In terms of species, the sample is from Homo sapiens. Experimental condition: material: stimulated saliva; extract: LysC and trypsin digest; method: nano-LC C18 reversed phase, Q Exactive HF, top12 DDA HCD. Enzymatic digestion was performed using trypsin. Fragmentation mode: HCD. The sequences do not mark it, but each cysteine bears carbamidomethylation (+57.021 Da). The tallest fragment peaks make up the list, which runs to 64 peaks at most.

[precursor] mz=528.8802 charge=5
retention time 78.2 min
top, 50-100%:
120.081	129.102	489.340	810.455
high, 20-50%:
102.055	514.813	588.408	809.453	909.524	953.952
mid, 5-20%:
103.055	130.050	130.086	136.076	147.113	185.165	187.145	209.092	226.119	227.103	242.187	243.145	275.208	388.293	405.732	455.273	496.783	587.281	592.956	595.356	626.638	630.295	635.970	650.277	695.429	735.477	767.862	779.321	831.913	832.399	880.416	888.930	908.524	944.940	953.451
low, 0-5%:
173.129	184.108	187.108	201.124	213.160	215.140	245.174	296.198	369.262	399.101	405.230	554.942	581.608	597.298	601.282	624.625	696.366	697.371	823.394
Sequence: NKYEDEINKRTAAENEFVTLKK
Match confidence: near certain
Modifications: none
Chemical formula: C115H186N32O39
Monoisotopic mass: 2639.3555 Da
Precursor mass error: +3.5 ppm
Bonds covered: 11 of 21
Measured neutral mass: 2639.365 Da
Order taken from the database: N1-K2, Y3-D5, I7-E14
Peak identities: 147.11 -> y1, 275.21 -> y2, 388.29 -> y3, 489.34 -> y4, 245.17 -> y4++, 588.41 -> y5, 735.48 -> y6, 243.15 -> b2, 650.28 -> b5, 779.32 -> b6, 831.91 -> b14++, 554.94 -> b14+++, 888.93 -> b15++, 592.96 -> b15+++, 953.45 -> b16++, 635.97 -> b16+++, 129.10 -> y1-H2O, 130.09 -> y1-NH3, 809.45 -> y14-NH3++, 226.12 -> b2-NH3, 823.39 -> b14-NH3++, 880.42 -> b15-NH3++, 944.94 -> b16-NH3++, 173.13 -> VT-CO internal, 187.15 -> TL-CO internal, 201.12 -> VT internal, 215.14 -> TL internal, 242.19 -> LK internal, 102.06 -> imm E, 120.08 -> imm F, 136.08 -> imm Y, 953.95 -> b16++ iso1